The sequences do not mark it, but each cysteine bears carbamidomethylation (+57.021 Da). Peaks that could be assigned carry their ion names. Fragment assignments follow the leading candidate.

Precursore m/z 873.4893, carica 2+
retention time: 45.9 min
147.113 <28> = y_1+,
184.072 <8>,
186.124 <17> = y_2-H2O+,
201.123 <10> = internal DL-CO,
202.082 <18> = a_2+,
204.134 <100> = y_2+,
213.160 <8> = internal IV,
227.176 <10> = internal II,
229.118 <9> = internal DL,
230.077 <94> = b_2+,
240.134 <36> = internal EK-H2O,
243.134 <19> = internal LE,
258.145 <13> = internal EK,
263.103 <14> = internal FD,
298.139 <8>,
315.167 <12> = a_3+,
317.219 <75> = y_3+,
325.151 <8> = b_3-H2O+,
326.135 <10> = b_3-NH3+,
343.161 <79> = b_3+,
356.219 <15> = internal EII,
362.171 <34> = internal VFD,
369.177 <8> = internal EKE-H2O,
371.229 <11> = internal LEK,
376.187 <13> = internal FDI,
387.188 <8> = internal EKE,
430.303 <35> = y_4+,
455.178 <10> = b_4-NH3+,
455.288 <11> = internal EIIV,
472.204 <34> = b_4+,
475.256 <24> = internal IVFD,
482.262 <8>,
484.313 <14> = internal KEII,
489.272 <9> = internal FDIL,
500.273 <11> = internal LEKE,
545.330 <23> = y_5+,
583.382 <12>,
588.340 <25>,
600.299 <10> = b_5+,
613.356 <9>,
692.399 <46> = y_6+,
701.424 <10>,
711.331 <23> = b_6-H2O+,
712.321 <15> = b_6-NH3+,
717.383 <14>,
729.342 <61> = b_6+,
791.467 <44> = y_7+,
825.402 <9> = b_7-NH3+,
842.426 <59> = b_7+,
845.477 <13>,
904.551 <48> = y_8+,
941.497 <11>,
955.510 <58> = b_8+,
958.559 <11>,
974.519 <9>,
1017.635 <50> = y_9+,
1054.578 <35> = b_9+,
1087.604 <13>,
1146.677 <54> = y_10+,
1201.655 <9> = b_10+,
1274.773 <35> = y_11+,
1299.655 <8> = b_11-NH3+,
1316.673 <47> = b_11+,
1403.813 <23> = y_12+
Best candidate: NDLEKEIIVFDILGK
Probability correct: 0.99
PTMs: none; Formula: C80H132N18O25; Mass error: +1.7 ppm; Share of listed intensity explained: 91%; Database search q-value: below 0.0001; Protein: Secretion system C-terminal sorting domain-containing protein (Fjoh_0547, A5FMH8); Position in protein: 58-72; Stretches of unproven order: N1-D2

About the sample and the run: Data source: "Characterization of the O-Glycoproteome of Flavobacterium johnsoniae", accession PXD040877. Organism: Flavobacterium johnsoniae UW101. Experimental condition: strain: UW101; extract: SDS-PAGE gel bands, trypsin digest. The peptides result from digestion with trypsin. Note that the instrument was Orbitrap Fusion Lumos.